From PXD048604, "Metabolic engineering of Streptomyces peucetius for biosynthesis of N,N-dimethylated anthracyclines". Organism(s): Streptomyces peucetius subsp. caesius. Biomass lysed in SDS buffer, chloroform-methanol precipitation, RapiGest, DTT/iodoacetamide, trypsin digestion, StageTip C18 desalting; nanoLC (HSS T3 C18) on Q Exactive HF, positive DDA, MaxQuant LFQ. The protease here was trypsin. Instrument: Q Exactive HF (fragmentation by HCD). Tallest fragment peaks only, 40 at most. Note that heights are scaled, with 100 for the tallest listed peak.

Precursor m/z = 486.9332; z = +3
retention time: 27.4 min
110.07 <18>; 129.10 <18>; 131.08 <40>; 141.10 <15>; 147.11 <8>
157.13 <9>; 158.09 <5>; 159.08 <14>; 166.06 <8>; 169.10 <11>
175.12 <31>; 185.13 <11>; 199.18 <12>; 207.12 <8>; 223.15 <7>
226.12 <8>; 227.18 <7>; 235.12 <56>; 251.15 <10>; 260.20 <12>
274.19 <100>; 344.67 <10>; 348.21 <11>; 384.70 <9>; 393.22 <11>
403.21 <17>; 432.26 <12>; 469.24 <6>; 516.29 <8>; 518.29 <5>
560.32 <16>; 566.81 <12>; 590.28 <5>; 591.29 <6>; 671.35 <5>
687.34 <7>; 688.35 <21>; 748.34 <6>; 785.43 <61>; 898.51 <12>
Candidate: SAPAPHLPQQSVAR
Estimated confidence: secure, 99%
Competing matches: none found
Molecular formula: C63H103N21O19
Precursor error: +2.6 ppm
Share of listed intensity explained: 45%
Cleavages seen: 8 of 13
Peak assignments: y1+ = 175.12; y4+ = 432.26; y5+ = 560.32; y7+ = 785.43; y7++ = 393.22; y8+ = 898.51; y9++ = 518.29; y10++ = 566.81; b2+ = 159.08; y1-NH3+ = 158.09; y6-NH3+ = 671.35; y7-NH3++ = 384.70; a2+ = 131.08; internal-PHL = 348.21; internal-PAPH = 403.21; internal-PAPHL = 516.29; imm. H = 110.07